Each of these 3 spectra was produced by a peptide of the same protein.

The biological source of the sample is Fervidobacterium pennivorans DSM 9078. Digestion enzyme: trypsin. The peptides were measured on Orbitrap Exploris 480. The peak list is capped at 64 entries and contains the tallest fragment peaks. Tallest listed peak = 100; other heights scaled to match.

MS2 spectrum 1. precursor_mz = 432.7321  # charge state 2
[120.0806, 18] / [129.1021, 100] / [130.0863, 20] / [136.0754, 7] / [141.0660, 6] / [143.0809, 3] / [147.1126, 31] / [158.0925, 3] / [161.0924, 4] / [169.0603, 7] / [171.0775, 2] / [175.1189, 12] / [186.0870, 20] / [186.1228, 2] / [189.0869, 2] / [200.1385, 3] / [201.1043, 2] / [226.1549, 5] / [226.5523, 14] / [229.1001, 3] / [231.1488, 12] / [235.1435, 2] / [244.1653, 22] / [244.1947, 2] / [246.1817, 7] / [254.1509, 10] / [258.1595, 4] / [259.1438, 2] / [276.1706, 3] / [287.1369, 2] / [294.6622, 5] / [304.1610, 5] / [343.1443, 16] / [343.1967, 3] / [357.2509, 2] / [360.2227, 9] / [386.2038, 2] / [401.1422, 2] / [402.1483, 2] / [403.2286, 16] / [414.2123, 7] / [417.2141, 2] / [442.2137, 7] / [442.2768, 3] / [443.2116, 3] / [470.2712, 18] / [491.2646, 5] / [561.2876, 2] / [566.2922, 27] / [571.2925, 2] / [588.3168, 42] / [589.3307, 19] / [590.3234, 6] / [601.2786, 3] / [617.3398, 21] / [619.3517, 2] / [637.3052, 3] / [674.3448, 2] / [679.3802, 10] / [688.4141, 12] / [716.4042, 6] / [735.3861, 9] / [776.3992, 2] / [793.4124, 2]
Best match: ANIYVER, confident, 99%
Annotated peaks: Y immonium = 136.0754 | a2 = 158.0925 | b2-NH3 = 169.0603 | y1 = 175.1189 | b2 = 186.0870 | y2-NH3 = 287.1369 | y2 = 304.1610 | y3-NH3 = 386.2038 | y3 = 403.2286 | y4 = 566.2922 | y5 = 679.3802 | y6-NH3 = 776.3992 | y6 = 793.4124
Likely also present: KFPMNVK [z=2] - y1 = 147.1126 | y2 = 246.1817 | b2 = 276.1706 | y3 = 360.2227 | y4 = 491.2646 | y5 = 588.3168 | y6 = 735.3861

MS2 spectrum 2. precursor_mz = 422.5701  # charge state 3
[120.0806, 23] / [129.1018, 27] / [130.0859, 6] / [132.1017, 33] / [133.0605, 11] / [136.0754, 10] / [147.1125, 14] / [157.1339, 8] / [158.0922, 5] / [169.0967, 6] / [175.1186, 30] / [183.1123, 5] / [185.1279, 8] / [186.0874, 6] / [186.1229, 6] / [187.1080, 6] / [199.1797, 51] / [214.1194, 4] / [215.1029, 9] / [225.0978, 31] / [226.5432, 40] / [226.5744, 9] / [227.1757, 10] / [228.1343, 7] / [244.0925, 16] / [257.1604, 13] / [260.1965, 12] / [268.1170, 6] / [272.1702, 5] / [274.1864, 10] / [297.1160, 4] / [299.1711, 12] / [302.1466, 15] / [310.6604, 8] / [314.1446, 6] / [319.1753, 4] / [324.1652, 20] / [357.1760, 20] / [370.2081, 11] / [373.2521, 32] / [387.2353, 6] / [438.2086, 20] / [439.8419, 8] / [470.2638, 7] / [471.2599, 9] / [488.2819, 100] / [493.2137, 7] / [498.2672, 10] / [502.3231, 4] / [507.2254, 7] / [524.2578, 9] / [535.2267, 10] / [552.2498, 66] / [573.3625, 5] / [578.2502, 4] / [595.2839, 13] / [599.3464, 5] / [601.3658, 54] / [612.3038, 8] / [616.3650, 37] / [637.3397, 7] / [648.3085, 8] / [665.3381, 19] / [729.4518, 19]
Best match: SHVNNLLDVVR, confident, 99%
Annotated peaks: y1-NH3 = 158.0922 | y1 = 175.1186 | internal VN-CO = 186.1229 | internal DV-CO = 187.1080 | internal LL-CO = 199.1797 | internal VN = 214.1194 | internal DV = 215.1029 | b2 = 225.0978 | internal LL = 227.1757 | internal NL = 228.1343 | y2-NH3 = 257.1604 | b5-NH3(2+) = 268.1170 | y2 = 274.1864 | b3 = 324.1652 | y3 = 373.2521 | b4 = 438.2086 | y4-NH3 = 471.2599 | y4 = 488.2819 | a5 = 524.2578 | b5-NH3 = 535.2267 | b5 = 552.2498 | y5 = 601.3658 | a6 = 637.3397 | b6-NH3 = 648.3085 | b6 = 665.3381

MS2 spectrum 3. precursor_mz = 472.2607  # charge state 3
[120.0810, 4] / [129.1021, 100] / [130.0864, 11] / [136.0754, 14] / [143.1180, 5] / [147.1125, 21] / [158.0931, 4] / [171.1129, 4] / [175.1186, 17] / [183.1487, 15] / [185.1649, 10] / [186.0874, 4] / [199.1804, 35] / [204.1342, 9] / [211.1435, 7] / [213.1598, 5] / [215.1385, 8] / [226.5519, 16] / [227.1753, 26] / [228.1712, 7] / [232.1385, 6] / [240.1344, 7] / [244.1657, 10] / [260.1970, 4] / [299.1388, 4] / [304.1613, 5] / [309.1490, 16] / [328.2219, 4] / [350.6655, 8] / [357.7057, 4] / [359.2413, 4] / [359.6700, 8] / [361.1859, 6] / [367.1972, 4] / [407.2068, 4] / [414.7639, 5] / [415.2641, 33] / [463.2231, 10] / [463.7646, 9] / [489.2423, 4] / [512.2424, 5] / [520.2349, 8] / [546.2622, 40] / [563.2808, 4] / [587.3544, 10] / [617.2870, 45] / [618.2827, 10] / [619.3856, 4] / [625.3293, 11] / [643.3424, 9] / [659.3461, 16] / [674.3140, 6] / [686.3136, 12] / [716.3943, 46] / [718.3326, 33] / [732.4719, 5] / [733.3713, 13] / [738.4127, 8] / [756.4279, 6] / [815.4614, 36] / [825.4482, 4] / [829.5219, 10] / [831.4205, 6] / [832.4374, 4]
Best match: ESQKGIIIGQEGR, confident, 99%
Annotated peaks: y1-NH3 = 158.0931 | y1 = 175.1186 | y2 = 232.1385 | y3 = 361.1859 | b9(2+) = 463.7646 | y4 = 489.2423 | b5-H2O = 512.2424 | y5 = 546.2622 | b6-H2O = 625.3293 | b6 = 643.3424 | y6 = 659.3461 | b7-H2O = 738.4127 | b7 = 756.4279

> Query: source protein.
GTPase Era (era, H9UA40).

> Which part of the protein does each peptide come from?
SHVNNLLDVVR (138-148), ANIYVER (228-234), ESQKGIIIGQEGR (235-247).

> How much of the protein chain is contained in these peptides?
31 of 298 residues covered (10%).